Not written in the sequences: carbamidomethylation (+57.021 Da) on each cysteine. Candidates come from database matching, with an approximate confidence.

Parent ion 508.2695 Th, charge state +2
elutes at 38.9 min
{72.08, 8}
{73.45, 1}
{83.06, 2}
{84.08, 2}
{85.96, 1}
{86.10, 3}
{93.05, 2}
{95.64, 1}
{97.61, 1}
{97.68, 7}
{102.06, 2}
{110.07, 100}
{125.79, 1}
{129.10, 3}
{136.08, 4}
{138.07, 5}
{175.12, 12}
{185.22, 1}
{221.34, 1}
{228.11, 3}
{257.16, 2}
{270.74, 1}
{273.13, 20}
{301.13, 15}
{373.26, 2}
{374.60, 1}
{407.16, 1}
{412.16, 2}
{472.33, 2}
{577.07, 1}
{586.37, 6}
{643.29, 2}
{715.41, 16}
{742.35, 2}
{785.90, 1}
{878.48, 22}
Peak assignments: 175.12 y(1)+ | 373.26 y(3)+ | 472.33 y(4)+ | 586.37 y(5)+ | 715.41 y(6)+ | 878.48 y(7)+ | 301.13 b(2)+ | 643.29 b(5)+ | 742.35 b(6)+ | 257.16 y(2)-NH3+ | 412.16 b(3)-H2O+ | 273.13 a(2)+ | 407.16 internal YEN | 72.08 imm. V | 102.06 imm. E | 110.07 imm. H | 136.08 imm. Y
Match: HYENVVVR (0.99)
PTMs: none
Formula: C45H70N14O13
Calculated monoisotopic mass: 1014.5247 Da
Precursor error: -0.2 ppm
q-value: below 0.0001
Taxon: Leishmania tarentolae
Residues whose order the peaks leave open: none

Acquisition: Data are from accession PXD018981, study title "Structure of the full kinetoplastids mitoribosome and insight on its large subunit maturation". Species in the dataset: Leishmania tarentolae and Trypanosoma cruzi cruzi. The protein sample was treated with trypsin for digestion. Peptides were fragmented with HCD and the spectra were recorded on Q Exactive.